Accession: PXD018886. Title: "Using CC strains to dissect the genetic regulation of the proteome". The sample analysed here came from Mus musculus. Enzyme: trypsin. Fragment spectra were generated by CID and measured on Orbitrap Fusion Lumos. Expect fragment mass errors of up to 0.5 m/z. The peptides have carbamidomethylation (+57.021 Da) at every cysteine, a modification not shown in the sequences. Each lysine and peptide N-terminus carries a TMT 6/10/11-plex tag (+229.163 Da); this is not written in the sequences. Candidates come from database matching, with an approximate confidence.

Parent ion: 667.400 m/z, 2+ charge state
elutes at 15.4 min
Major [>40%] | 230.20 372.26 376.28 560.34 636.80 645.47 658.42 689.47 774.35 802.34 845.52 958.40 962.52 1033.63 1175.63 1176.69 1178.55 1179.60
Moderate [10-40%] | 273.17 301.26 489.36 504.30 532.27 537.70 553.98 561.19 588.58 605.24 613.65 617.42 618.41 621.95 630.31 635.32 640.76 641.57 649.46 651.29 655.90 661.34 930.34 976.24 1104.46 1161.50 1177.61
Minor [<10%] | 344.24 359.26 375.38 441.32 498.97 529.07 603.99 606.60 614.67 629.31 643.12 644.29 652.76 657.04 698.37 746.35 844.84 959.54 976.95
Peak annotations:
- 376.28: y1
- 489.36: y2
- 560.34: y3
- 689.47: y4
- 802.34: y5
- 962.52: y6
- 1033.63: y7
- 301.26: b1
- 372.26: b2
- 532.27: b3
- 645.47: b4
- 774.35: b5
- 845.52: b6
- 958.40: b7
- 359.26: y1-NH3
- 273.17: a1
- 344.24: a2
- 504.30: a3
- 658.42: parent-H2O++
- 561.19: y3 isotope
- 959.54: b7 isotope
Peptide candidates:
1. AACLEAIK 99%
Mods: only the fixed ones
Elemental formula: C53[13C]8H106N12[15N]2O16S
Explained intensity: 56%
Cleavages seen: 7 of 7
From protein: Formimidoyltransferase-cyclodeaminase (Ftcd, Q91XD4)
Organism: Mus musculus
Cleavage: one end was not made by the enzyme
Residues whose order the peaks leave open: none